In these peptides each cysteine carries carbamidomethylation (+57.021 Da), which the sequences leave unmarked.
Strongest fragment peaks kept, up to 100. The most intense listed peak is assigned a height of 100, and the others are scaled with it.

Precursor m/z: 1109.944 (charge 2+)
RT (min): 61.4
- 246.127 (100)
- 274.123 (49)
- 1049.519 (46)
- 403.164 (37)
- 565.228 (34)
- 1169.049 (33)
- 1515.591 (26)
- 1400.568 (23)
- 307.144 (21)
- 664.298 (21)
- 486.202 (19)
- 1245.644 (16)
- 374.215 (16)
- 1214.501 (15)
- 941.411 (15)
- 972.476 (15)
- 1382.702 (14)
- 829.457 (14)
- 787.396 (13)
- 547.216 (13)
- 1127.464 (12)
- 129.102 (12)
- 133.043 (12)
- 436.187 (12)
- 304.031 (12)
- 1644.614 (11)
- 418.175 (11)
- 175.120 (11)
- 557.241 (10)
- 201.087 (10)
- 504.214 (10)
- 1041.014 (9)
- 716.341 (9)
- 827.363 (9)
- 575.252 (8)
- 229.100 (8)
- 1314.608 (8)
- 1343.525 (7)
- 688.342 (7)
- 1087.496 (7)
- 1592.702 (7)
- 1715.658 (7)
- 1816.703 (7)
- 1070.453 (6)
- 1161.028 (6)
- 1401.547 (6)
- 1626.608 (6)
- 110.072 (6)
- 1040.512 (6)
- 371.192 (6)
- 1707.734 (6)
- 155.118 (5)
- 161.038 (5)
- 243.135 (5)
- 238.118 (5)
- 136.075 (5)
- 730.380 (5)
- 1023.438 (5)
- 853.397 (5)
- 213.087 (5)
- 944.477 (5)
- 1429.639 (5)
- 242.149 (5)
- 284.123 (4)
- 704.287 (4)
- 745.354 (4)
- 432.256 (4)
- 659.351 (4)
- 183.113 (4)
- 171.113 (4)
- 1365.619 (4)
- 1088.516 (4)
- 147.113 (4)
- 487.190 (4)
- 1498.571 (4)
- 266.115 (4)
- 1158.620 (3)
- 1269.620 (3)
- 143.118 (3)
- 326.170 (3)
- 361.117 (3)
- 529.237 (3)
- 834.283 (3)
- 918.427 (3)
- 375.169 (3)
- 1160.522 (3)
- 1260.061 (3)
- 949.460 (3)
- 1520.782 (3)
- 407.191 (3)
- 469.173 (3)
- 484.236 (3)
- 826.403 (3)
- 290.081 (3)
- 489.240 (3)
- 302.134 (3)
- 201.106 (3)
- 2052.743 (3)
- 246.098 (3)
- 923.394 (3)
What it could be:
1. CIETAEN(deam)GESGENYVEECK	0.98
Modified residues: deamidation on N7
Elemental formula: C88H135N23O40S2
Monoisotopic mass: 2217.8678 Da
Explained intensity: 57%
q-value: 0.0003
Observed mass: 2217.873 Da
Order not fixed by the main ion series: C1-I2
Annotated peaks:
129.102,y(1)-H2O
133.043,a(1)
136.075,imm Y
147.113,y(1)
201.087,internal AE
243.135,internal IE
246.127,a(2)
274.123,b(2)
284.123,internal ETA-H2O
290.081,internal EC
302.134,internal ETA
307.144,y(2)
375.169,a(3)
403.164,b(3)
418.175,y(3)-H2O
436.187,y(3)
486.202,b(4)-H2O
504.214,b(4)
547.216,y(4)-H2O
557.241,b(5)-H2O
565.228,y(4)
575.252,b(5)
664.298,y(5)
704.287,b(6)
827.363,y(6)
923.394,y(7)-H2O
941.411,y(7)
1070.453,y(8)
1127.464,y(9)
1214.501,y(10)
1343.525,y(11)
1400.568,y(12)
1498.571,y(13)-NH3
1515.591,y(13)
1626.608,y(14)-H2O
1644.614,y(14)
1715.658,y(15)
1816.703,y(16)

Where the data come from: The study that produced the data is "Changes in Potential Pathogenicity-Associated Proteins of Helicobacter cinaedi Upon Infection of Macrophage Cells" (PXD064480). Species: Helicobacter cinaedi CCUG 18818 = ATCC BAA-847. Bacterial cells lysed in SDS/urea, reduced with DTT, alkylated with iodoacetamide, trypsin digested, StageTip desalted; nanoLC on 50 cm C18 column, Q Exactive HF-X DDA top-15 HCD; Mascot and X! Tandem search. Protease for the digest: trypsin.